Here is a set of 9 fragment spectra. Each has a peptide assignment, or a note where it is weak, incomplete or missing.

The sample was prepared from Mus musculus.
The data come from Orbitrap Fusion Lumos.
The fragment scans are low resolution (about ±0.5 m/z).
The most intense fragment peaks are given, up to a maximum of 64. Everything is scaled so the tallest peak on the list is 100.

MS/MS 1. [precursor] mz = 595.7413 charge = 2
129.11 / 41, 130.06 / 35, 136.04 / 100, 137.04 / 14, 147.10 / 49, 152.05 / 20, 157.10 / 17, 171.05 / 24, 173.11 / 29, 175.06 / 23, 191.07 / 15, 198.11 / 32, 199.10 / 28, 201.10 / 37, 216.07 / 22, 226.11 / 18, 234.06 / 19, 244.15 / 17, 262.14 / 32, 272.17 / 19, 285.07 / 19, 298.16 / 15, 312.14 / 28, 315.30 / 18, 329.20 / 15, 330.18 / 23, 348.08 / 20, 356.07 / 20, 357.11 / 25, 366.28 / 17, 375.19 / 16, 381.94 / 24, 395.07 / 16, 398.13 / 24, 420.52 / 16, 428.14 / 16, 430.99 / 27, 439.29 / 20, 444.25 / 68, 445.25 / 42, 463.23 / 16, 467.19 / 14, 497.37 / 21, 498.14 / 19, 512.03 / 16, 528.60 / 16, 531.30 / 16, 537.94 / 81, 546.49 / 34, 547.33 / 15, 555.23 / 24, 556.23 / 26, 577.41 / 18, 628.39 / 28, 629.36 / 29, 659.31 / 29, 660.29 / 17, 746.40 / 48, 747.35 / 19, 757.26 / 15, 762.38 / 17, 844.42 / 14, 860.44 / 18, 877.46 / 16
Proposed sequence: QSMSSQS[Phospho]LDK [90%]; alternatively QSMSS[Phospho]QSLDK [10%]
The fragments leave the site open.
Mods: phosphorylation on S7
Intensity explained: 30%
Backbone bonds with an ion: 6 of 9
From protein: Amyloid-beta A4 precursor protein-binding family A member 1 (Apba1, B2RUJ5)
Fragment assignments (best match):
129.11 y1-18
147.10 y1
198.11 b2-18
216.07 b2
244.15 y2-18
262.14 y2
329.20 b3-18
330.18 b3-17 or y6-98^2+
375.19 y3
444.25 y4-98
546.49 prec-98^2+
659.31 y6-98
746.40 y7-98
747.35 y7-98 13C
757.26 y6
844.42 y7
877.46 y8-98

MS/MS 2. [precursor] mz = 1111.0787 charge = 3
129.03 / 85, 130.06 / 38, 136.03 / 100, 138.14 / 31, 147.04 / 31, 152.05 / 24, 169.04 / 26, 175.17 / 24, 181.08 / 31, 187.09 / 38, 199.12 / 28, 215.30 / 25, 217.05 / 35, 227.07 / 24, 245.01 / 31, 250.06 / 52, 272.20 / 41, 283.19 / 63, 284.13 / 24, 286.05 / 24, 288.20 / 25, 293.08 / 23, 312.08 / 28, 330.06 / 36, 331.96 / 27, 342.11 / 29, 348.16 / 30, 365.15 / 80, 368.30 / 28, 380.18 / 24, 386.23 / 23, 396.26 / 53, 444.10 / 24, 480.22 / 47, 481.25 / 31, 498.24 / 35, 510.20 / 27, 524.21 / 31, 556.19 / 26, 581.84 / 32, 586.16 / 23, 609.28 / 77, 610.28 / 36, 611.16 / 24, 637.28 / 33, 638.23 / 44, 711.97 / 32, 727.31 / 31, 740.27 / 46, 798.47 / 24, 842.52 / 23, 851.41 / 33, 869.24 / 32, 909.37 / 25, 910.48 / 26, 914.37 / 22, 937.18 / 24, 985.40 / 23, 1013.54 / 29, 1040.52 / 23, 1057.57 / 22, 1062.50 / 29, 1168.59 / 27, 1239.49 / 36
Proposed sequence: unknown

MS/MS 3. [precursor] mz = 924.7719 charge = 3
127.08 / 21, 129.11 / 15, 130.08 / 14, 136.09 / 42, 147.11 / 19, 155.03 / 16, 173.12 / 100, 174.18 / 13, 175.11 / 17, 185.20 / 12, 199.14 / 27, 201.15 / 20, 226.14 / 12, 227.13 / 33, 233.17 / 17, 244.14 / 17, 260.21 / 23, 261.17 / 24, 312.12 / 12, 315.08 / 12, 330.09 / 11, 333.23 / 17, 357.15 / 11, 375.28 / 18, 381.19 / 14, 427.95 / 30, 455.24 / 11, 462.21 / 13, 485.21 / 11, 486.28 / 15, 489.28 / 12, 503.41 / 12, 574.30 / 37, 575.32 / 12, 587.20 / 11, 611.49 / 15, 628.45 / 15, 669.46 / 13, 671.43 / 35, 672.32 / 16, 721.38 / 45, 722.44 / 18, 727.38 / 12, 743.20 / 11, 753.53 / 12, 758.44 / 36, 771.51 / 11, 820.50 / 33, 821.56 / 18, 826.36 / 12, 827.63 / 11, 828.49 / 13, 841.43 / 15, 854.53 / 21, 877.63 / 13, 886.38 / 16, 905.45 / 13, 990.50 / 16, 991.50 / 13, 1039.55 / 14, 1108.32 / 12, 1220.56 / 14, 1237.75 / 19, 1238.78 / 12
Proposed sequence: S[Phospho]LPELDRDKSDSETEGLVFAQDLK [35%]; alternatively SLPELDRDKSDS[Phospho]ETEGLVFAQDLK [25%]; alternatively SLPELDRDKS[Phospho]DSETEGLVFAQDLK [20%]; alternatively SLPELDRDKSDSET[Phospho]EGLVFAQDLK [15%]
The fragments leave the site open.
From protein: Band 4.1-like protein 1 (Epb41l1, Q9Z2H5)
Fragment assignments (best match):
129.11 y1-18
147.11 y1
260.21 y2
375.28 y3
486.28 y4-17
503.41 y4
574.30 y5
575.32 y5 13C
611.49 b10^2+
721.38 y6
722.44 y6 13C
820.50 y7
821.56 y7 13C
827.63 b14^2+
990.50 y9
1220.56 y11
1237.75 y22-18^2+

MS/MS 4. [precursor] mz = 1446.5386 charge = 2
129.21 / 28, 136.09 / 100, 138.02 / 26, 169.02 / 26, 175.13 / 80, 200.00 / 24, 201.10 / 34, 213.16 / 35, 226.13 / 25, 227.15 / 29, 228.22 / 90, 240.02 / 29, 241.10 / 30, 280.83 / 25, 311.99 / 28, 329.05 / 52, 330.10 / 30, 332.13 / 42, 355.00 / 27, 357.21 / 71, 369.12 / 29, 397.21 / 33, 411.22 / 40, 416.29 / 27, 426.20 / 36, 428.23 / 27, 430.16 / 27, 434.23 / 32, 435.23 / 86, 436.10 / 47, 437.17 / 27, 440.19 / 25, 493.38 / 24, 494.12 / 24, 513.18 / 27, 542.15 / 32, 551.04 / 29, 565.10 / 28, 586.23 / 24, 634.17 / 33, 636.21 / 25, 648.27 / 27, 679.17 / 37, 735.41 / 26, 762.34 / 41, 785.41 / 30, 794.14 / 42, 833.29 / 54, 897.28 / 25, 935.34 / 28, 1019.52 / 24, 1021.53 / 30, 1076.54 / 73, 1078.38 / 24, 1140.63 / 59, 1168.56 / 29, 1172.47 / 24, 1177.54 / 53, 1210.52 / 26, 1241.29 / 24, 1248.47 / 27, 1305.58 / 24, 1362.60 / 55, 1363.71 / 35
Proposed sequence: unassigned

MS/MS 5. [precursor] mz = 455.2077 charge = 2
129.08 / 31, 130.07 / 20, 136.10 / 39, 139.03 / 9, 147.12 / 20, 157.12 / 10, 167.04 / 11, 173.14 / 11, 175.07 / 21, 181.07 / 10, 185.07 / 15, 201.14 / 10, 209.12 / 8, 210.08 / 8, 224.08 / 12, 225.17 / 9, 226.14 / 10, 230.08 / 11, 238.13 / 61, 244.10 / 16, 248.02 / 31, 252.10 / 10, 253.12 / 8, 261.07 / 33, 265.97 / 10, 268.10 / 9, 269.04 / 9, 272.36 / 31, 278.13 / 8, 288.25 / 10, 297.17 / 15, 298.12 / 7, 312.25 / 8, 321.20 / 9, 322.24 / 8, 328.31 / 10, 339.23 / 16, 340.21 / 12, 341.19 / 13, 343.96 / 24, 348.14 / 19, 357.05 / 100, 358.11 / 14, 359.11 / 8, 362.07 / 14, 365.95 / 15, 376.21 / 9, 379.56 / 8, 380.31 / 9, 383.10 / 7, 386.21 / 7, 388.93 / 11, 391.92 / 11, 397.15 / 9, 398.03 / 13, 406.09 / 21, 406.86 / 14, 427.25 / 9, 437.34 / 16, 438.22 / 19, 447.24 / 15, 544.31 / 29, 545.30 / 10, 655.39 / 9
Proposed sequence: S[Phospho]PTPAQTK [75%]; alternatively SPT[Phospho]PAQTK [20%]
The fragments leave the site open.
From protein: Zinc finger CCCH domain-containing protein 18 (Zc3h18, Q0P678)
Fragment assignments (best match):
129.08 y1-18
147.12 y1
167.04 b2-98
248.02 y2
268.10 b3-98
348.14 b3-18
376.21 y3
447.24 y4
544.31 y5
545.30 y5 13C

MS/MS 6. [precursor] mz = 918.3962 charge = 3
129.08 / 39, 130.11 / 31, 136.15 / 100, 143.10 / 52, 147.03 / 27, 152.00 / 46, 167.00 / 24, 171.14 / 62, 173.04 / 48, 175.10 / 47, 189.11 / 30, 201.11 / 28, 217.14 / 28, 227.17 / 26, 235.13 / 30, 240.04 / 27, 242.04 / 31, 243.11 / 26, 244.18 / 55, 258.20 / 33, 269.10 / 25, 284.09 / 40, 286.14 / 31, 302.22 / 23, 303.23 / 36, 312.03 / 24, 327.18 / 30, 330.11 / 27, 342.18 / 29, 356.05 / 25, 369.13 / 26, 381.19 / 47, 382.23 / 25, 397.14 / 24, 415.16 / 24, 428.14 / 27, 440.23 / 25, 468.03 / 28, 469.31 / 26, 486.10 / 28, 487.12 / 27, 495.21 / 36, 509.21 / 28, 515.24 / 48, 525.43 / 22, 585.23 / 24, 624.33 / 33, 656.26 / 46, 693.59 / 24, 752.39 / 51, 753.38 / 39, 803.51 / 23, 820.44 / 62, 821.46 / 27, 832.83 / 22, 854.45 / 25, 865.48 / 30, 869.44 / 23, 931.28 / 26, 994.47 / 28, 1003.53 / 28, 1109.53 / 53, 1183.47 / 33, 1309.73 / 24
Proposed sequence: unknown

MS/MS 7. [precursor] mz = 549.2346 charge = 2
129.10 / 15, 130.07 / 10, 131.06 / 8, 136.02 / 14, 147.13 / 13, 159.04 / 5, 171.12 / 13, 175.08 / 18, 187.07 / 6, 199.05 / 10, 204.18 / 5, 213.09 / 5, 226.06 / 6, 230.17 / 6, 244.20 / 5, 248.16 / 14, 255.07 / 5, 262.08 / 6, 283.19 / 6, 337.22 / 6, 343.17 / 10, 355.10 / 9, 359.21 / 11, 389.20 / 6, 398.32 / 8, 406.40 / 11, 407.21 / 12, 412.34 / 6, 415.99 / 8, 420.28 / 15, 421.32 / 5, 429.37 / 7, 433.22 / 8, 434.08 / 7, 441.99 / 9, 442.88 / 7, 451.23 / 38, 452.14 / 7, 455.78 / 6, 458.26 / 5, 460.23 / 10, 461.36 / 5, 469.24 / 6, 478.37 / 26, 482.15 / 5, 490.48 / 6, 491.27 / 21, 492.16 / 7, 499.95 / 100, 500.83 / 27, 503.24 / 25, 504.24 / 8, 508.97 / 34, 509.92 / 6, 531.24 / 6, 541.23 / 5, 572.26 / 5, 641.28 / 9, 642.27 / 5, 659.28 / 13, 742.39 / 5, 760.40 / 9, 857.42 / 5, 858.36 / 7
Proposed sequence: AAPTSS[Phospho]PGSSR [85%]; alternatively AAPTS[Phospho]SPGSSR [10%]
The fragments leave the site open.
Mods: phosphorylation on S6
Intensity explained: 34%
Backbone bonds with an ion: 6 of 10
From protein: DNA mismatch repair protein Mlh1 (Mlh1, Q9JK91)
Fragment assignments (best match):
175.08 y1
244.20 y2-18
262.08 y2
389.20 y4-17
406.40 y4
478.37 y9^2+
499.95 prec-98^2+
503.24 y5
504.24 y5 13C
572.26 y6-98
659.28 y7-98
760.40 y8-98
857.42 y9-98
858.36 y8

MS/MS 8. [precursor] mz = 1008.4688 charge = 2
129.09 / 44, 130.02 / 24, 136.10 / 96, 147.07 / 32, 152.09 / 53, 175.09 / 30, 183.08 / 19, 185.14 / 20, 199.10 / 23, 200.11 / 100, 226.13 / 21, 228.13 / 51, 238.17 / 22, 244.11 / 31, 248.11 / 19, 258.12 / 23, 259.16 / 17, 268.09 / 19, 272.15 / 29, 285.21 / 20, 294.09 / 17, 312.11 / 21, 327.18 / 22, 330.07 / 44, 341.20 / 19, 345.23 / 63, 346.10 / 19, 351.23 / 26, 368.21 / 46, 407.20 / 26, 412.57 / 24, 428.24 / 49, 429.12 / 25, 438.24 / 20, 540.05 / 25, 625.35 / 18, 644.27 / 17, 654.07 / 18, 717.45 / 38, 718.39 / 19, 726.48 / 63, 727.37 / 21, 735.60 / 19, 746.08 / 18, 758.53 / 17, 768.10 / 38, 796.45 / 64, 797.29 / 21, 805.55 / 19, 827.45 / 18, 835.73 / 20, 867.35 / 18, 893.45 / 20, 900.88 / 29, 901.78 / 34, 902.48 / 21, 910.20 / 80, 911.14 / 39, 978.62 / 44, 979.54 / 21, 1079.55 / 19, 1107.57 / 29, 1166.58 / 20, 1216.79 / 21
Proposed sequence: unknown

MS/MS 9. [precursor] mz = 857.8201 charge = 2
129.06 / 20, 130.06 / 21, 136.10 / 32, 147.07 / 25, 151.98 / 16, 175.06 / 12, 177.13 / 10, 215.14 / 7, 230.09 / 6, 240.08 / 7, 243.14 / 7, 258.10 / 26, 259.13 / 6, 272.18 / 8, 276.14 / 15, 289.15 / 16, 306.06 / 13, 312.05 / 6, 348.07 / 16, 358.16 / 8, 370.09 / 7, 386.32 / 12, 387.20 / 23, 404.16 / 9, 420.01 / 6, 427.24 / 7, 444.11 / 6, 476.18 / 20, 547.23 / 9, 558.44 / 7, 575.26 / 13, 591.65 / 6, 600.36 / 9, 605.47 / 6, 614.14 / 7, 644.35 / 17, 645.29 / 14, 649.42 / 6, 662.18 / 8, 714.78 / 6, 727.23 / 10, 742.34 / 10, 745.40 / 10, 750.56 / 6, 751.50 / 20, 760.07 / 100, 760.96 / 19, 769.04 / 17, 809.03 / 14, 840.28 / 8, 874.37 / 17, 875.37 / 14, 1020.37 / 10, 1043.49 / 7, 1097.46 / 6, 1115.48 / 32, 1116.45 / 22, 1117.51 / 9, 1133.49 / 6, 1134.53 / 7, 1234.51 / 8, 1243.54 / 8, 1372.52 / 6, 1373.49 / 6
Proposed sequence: GFDRVS[Phospho]TEGS[Phospho]DQEK [85%]; alternatively GFDRVST[Phospho]EGS[Phospho]DQEK [10%]; alternatively GFDRVS[Phospho]T[Phospho]EGSDQEK [5%]
The fragments leave the site open.
Mods: phosphorylation on S6 and phosphorylation on S10
Intensity explained: 33%
Backbone bonds with an ion: 6 of 13
From protein: Peptidyl-glycine alpha-amidating monooxygenase (Pam, P97467)
Fragment assignments (best match):
129.06 y1-18
130.06 y1-17
147.07 y1
177.13 a2
258.10 y2-18
276.14 y2
386.32 y3-18
387.20 y3-17
404.16 y3
476.18 b4
547.23 a5
558.44 b5-17
575.26 b5
644.35 b6-98
649.42 y11-98^2+
742.34 b6
745.40 b7-98
809.03 prec-98^2+
874.37 b8-98